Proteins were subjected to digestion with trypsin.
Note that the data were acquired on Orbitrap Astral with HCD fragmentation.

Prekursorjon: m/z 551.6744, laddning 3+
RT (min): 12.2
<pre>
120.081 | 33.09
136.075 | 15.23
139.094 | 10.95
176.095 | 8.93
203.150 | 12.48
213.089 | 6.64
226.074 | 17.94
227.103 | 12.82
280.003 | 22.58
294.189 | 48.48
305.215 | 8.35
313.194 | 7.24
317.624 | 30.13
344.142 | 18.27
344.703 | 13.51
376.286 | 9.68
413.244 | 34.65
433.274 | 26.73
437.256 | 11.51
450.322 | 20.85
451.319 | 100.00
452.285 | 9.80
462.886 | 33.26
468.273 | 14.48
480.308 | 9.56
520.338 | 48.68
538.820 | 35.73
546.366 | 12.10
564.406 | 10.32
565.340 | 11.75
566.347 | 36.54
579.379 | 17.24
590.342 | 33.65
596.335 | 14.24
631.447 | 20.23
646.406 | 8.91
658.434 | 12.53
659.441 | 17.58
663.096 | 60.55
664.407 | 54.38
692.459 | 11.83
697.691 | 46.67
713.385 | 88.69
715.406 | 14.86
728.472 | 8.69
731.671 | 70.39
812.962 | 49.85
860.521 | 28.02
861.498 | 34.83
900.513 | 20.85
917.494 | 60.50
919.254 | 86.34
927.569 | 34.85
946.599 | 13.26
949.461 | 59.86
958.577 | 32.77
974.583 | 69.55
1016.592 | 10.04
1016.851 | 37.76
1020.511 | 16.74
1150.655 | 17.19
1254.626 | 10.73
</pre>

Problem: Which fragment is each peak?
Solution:
451.319 → y1 +K(+304.21)
566.347 → y2 +D
433.274 → b1 +(+304.21)-Q
659.441 → b3 +LL
861.498 → b5 +SD
974.583 → b6 +L
631.447 → a3
305.215 → whole tag

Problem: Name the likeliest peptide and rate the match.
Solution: (+304.21)-QLLSDLIDK(+304.21)
Match probability: 99%

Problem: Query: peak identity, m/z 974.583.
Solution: m/z 974.583 represents b6, namely the first 6 residues (QLLSDL), charge 1+.

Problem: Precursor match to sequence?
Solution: Error +0.5 ppm vs. calculated m/z 551.6741.

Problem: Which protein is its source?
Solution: Plexin-A2 (PLXNA2, O75051), residues 1407 to 1415.

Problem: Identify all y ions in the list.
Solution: y1 and y2.